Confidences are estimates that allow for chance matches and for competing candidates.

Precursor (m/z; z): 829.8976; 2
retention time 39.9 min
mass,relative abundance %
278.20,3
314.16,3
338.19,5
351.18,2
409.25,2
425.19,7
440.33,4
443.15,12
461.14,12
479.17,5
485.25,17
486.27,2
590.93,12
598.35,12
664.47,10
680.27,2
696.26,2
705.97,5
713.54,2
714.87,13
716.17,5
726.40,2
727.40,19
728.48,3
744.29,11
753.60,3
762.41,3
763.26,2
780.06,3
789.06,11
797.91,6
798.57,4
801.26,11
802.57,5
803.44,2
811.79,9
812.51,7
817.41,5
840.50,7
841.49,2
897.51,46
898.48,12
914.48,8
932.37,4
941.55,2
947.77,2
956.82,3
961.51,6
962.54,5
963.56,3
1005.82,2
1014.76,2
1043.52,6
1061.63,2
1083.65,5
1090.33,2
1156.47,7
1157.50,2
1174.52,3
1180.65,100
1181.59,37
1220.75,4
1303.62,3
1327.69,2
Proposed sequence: ETTM[Oxidation]PWGLEIFYR, 99%
Mods: oxidation on M4
Chemical formula: C77H111N17O22S
Calculated monoisotopic mass: 1657.7810 Da
Precursor error: -0.2 ppm
Intensity explained: 73%
Backbone bonds with an ion: 10 of 12
Protein match: Phosphatidylglycerol--prolipoprotein diacylglyceryl transferase (lgt, P9WK93)
Location: 157-169
Protein's organism: Mycobacterium tuberculosis
Neutral mass: 1657.781 Da
Residues whose order the peaks leave open: E1-T2, Y12-R13
Peak annotations:
338.19  y2
485.25  y3
598.35  y4
727.40  y5
840.50  y6
897.51  y7
1083.65  y8
1180.65  y9
590.93  y9^2+
1327.69  y10
664.47  y10^2+
714.87  y11^2+
479.17  b4
762.41  b6
932.37  b8
1061.63  b9
1174.52  b10
314.16  b3-H2O
461.14  b4-H2O
744.29  b6-H2O
801.26  b7-H2O
914.48  b8-H2O
1043.52  b9-H2O
1156.47  b10-H2O
1303.62  b11-H2O
486.27  y3 iso1
728.48  y5 iso1
841.49  y6 iso1
898.48  y7 iso1
1181.59  y9 iso1

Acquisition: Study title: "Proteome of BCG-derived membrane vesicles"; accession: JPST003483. Origin (species): Mycobacterium tuberculosis variant bovis BCG. The peptides result from digestion with trypsin. The data come from LTQ Orbitrap Velos Pro. Fragments were measured at unit resolution, so match them within 0.5 m/z.